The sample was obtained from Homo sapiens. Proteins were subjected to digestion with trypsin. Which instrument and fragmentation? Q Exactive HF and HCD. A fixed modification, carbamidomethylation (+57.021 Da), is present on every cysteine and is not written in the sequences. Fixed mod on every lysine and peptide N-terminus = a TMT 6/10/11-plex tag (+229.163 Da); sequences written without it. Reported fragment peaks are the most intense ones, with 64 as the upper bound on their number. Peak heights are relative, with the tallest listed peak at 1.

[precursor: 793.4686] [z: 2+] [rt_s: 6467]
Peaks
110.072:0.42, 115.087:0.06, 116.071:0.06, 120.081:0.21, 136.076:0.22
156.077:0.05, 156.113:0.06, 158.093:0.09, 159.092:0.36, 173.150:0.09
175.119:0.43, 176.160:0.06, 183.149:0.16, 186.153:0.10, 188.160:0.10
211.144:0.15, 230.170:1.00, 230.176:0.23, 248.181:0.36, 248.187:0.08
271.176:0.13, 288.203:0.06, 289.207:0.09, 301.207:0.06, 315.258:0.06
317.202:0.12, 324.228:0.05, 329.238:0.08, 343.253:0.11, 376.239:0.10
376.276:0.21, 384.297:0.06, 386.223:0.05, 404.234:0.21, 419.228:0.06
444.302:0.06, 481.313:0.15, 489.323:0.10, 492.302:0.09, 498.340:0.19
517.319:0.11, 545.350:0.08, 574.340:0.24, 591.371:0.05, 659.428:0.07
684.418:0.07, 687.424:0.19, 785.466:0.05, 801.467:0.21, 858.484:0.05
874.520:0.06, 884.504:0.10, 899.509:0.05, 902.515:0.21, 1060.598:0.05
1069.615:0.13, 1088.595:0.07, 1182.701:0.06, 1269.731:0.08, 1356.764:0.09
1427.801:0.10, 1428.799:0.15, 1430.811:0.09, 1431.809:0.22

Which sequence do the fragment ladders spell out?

The 2+ precursor ion, m/z 793.4686, has neutral mass 1584.923 Da.

The y-ion series, read from the C-terminus, with a start of 19.018 (water plus a proton):
y1 175.119: +156.101 = R
y2 288.203: +113.084 = L/I
y4 498.340: +210.137 = a gap that may be L/I + P (this step gives no order)
y5 684.418: +186.078 = W
y6 785.466: +101.048 = T
y7 899.509: +114.043 = N
y9 1069.615: +170.106 = a gap that may be A + V, or G + L/I (this step gives no order)
y10 1182.701: +113.086 = L/I
y11 1269.731: +87.030 = S
The whole peptide (MH+) lies 316.20 above the last y ion, matching S with the terminal +229.16

Series: b; read from: N-terminus; start: a proton (1.007):
b1 317.202: +316.195 = S with the terminal +229.16
b2 404.234: +87.032 = S
b3 517.319: +113.085 = L/I
b4 574.340: +57.021 = G
b5 687.424: +113.084 = L/I
b6 801.467: +114.043 = N
b7 902.515: +101.048 = T
b8 1088.595: +186.080 = W

Reading, N- to C-terminus: SSLGLNTW[210.137]LR (unresolved stretches are given as masses). Each L may be isoleucine.

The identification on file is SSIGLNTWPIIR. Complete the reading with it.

The gap of 210.137 is PI, calculated 210.137.
Total: 1584.919 Da calculated, 1584.923 Da from the precursor.

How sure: 99%
Peak annotations:
* 230.170 = tag ion
* 175.119 = y1
* 159.092 = imm. W
* 574.340 = b4
* 801.467 = b6
* 404.234 = b2
* 902.515 = b7
* 687.424 = b5
* 498.340 = y4
* 183.149 = int PI-CO
* 211.144 = int PI
* 481.313 = y4-NH3
* 271.176 = y2-NH3
* 1069.615 = y9
* 317.202 = b1
* 517.319 = b3
* 884.504 = b7-H2O
* 376.239 = a2
* 489.323 = a3
* 289.207 = a1
* 158.093 = y1-NH3
* 1269.731 = y11
* 684.418 = y5
* 659.428 = a5
* 1088.595 = b8
* 288.203 = y2
* 1182.701 = y10
* 874.520 = a7
* 386.223 = b2-H2O
* 899.509 = y7
* 785.466 = y6
* 324.228 = int PII
* 1060.598 = a8